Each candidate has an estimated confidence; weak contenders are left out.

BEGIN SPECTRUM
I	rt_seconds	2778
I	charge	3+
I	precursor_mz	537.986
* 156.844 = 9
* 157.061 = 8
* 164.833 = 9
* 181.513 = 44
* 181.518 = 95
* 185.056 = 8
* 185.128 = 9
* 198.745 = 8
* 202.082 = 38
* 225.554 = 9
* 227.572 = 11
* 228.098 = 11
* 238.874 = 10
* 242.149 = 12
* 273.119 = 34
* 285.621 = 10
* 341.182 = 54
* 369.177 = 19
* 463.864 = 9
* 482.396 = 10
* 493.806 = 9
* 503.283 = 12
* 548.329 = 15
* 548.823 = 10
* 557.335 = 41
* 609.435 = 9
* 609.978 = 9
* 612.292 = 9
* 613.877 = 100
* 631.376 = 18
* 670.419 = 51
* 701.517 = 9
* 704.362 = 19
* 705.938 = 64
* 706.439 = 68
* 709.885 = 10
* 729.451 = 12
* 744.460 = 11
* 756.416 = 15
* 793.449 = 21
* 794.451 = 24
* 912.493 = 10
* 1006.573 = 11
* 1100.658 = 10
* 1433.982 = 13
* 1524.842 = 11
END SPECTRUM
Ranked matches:
1. SNALLQLQIKDLQK (near certain)
Mods: none; Intensity explained: 51%; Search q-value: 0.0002; Source protein: Uncharacterized protein (CHLRE_12g495000v5, A0A2K3D1Z4); Location: 373-386; Species: Chlamydomonas reinhardtii; Order taken from the database: S1-N2, Q6-Q8, D11-K14
Peak annotations:
- 185.056: b2-NH3
- 185.128: int(AL)
- 202.082: b2
- 242.149: int(LQ)
- 273.119: b3
- 369.177: b4-NH3
- 503.283: y4
- 548.329: y9-H2O²⁺
- 548.823: y9-NH3²⁺
- 557.335: y9²⁺
- 613.877: y10²⁺
- 631.376: y5
- 670.419: y11²⁺
- 705.938: y12²⁺
- 706.439: y12²⁺ isotope
- 744.460: y6

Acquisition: Species: Chlamydomonas reinhardtii. Protease used: trypsin. Acquisition was done on Orbitrap Eclipse.